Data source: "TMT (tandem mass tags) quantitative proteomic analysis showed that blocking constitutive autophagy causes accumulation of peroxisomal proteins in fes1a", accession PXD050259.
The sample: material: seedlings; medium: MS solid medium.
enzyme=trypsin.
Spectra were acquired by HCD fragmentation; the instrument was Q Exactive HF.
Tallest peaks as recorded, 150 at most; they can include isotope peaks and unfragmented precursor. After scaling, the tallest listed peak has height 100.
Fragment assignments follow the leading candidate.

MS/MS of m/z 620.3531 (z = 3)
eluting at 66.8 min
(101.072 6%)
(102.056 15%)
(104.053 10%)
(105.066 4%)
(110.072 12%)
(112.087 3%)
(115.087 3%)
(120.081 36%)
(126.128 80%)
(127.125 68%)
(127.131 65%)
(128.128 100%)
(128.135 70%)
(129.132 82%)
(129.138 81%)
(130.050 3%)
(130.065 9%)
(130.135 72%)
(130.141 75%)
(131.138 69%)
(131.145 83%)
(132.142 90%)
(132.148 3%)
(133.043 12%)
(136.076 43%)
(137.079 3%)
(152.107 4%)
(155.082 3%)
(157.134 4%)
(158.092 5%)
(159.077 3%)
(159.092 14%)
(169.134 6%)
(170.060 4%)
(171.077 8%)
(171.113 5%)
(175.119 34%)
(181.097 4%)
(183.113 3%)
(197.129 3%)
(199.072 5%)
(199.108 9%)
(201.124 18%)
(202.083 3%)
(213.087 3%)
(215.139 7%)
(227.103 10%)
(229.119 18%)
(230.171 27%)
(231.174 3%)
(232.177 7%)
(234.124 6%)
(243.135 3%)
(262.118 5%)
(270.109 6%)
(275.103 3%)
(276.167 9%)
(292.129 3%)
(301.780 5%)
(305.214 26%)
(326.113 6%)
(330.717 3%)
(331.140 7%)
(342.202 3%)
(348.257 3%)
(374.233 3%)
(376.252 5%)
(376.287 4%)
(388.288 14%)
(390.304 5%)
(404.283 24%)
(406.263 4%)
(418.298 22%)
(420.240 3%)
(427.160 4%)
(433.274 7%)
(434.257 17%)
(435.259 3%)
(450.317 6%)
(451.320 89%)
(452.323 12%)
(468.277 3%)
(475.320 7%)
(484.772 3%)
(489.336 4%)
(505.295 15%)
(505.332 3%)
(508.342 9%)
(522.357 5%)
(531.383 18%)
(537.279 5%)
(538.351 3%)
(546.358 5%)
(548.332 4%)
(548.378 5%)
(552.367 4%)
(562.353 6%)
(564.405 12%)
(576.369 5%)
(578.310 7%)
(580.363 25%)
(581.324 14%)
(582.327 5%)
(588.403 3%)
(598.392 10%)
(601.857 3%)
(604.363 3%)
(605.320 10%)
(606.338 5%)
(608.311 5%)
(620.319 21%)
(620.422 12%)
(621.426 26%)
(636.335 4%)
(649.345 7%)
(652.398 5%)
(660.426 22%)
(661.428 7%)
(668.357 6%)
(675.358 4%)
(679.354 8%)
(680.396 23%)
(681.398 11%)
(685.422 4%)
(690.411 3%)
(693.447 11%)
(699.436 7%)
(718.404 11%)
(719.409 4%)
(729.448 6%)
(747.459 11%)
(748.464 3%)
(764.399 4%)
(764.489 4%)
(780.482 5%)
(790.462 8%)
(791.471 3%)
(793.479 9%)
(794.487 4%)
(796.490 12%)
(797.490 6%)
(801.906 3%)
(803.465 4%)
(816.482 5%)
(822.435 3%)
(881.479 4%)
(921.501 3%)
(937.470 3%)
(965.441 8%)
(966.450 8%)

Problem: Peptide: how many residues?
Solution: 11 residues long.

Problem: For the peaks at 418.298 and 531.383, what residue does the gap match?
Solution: Spacing 113.085 -> leucine or isoleucine (L/I), residue mass 113.084.

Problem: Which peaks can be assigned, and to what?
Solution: {"128.128": "reporter ion", "132.142": "reporter ion", "451.320": "y1", "131.145": "reporter ion", "129.132": "reporter ion", "129.138": "reporter ion", "126.128": "reporter ion", "130.141": "reporter ion", "130.135": "reporter ion", "128.135": "reporter ion", "131.138": "reporter ion", "127.125": "reporter ion", "127.131": "reporter ion", "305.214": "whole tag", "580.363": "y2", "418.298": "b1", "660.426": "b3", "531.383": "b2", "102.056": "imm(E)", "452.323": "y1 isotope", "133.043": "imm(C(cam))", "693.447": "y3", "747.459": "b4", "661.428": "b3 isotope", "562.353": "y2-H2O", "729.448": "b4-H2O", "390.304": "a1", "764.489": "y4", "132.148": "reporter ion", "748.464": "b4 isotope", "468.277": "y6-NH3²⁺", "374.233": "y4-NH3²⁺"}

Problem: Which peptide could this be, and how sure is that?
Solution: [+304.2071]-LLESC[+57.0215]TSALEK[+304.2071] (confidence 99%)

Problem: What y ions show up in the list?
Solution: y1, y2, y3 and y4.

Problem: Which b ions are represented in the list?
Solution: b1, b2, b3 and b4.